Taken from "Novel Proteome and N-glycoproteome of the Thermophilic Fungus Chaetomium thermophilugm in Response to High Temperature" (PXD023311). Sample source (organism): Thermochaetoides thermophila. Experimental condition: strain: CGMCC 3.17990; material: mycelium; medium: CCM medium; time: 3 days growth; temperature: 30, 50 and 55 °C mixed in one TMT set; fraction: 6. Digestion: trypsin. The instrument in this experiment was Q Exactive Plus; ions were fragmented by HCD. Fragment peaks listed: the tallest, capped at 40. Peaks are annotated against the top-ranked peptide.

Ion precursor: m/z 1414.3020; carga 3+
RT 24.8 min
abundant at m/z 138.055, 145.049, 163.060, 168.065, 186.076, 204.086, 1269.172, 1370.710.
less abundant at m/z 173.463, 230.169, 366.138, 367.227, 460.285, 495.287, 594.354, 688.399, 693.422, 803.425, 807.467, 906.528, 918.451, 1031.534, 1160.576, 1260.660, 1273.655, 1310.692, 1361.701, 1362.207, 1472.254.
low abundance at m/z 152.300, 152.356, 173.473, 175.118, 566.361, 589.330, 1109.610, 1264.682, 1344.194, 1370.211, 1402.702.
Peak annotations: y1 +R = 175.118, y4 +ALT = 460.285, y5 +E = 589.330, y6 +V = 688.399, y7 +D = 803.425, y8 +D = 918.451, y9 +I = 1031.534, y10 +E = 1160.576, y11 +I = 1273.655, y12 +E = 1402.702, b1 +[TMT6plex]-H = 367.227, b2 +Q = 495.287, b3 +V = 594.354, b4 +V = 693.422, b5 +N = 807.467, b6 +V = 906.528, b9 +TQE = 1264.682, a3 = 566.361, HexNAc fragment = 138.055, HexNAc-2H2O = 168.065, HexNAc-H2O = 186.076, HexNAc = 204.086, HexHexNAc = 366.138, Y0++ = 1269.172, Y1++ = 1370.710, Y2++ = 1472.254, tag ion = 230.169
Candidates, best first: {"[TMT6plex]-HQVVNVTQEIEIDDVEALTR carrying about 1703 Da of N-glycan of unsettled composition, taking the precursor as the M+1 isotope peak": "90%"}
Precursor neutral mass: 4239.884 Da